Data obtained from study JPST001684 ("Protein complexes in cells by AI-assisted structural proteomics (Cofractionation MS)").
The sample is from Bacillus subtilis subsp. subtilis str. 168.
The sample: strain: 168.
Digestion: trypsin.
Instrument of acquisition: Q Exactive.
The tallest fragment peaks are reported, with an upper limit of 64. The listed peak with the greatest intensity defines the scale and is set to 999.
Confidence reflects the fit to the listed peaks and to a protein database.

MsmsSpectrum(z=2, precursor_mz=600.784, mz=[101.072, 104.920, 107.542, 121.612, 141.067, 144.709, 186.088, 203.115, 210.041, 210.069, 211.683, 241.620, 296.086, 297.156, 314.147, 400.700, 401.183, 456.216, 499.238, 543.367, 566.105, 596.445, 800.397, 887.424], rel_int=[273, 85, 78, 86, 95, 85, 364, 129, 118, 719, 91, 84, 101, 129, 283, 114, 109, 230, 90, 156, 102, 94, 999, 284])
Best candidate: ANQSPAQENNK (90%)
Chemical formula: C47H77N17O20; Matched intensity: 54%; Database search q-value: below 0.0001; Source protein: Type II restriction enzyme BsuMI component YdiR (ydiR, O35025); Protein positions: 167-177; Measured neutral mass: 1199.553 Da
Marked peaks: 101.07 -> imm Q; 186.09 -> b2+; 297.16 -> int(PAQ); 314.15 -> b3+; 400.70 -> y7++; 401.18 -> b4+; 499.24 -> y9-H2O++; 800.40 -> y7+; 887.42 -> y8+